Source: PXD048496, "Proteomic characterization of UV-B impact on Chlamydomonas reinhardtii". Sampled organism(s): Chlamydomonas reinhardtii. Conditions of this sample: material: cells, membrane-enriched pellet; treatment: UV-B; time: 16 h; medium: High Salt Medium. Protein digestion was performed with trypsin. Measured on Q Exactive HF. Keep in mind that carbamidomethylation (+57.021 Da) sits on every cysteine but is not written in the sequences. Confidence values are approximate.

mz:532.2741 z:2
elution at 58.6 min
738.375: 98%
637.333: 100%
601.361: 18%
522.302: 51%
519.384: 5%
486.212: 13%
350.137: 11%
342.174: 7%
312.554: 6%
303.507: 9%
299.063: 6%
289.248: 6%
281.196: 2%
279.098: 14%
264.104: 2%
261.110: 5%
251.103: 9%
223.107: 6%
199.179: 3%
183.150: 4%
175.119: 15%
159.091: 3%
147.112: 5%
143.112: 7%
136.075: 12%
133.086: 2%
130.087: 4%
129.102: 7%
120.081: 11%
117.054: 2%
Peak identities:
- y1, 175.12
- y4, 522.30
- y5, 637.33
- y6, 738.38
- DSF internal, 350.14
- imm F, 120.08
Candidates: {"(-17.03)-QTLTDSFLR": "good"}
Share of listed intensity explained: 65% | Bond coverage: 4 of 8 | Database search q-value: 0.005 | Species: Chlamydomonas reinhardtii | Order taken from the database: Q1-L3, S6-L8